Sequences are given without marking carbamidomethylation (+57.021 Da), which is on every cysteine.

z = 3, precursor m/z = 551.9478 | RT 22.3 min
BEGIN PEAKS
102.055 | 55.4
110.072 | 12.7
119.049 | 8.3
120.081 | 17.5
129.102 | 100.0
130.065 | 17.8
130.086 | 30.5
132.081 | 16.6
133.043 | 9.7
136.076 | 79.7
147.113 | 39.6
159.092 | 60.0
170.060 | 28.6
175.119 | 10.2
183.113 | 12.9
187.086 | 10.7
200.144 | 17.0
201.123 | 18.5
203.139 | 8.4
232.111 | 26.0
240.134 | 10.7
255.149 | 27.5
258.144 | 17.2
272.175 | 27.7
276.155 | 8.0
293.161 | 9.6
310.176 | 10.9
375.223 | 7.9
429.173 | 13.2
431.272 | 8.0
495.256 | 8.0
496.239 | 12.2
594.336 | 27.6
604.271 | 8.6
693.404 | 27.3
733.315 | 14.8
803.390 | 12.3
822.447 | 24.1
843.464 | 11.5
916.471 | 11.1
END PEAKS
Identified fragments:
y1 +K: 147.113
y3 +RQ: 431.272
y4 +Y: 594.336
y5 +V: 693.404
y6 +E: 822.447
b4: 604.271
b5 +E: 733.315
y1-H2O: 129.102
y1-NH3: 130.086
y2-NH3: 258.144
immonium E: 102.055
immonium Y: 136.076
immonium W: 159.092
Possible identities: {"KW[+31.9898]QEEVEVYRQK": "85%"}
PTMs: dioxidation on W2
Formula: C73H112N20O24
Monoisotopic mass: 1652.8158 Da
Explained intensity: 56%
Taxon: Equus caballus
Observed mass: 1652.822 Da

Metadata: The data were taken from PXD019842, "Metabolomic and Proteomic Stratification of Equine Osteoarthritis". The biological material was derived from Equus caballus. Enzyme: trypsin. Instrument = Q Exactive.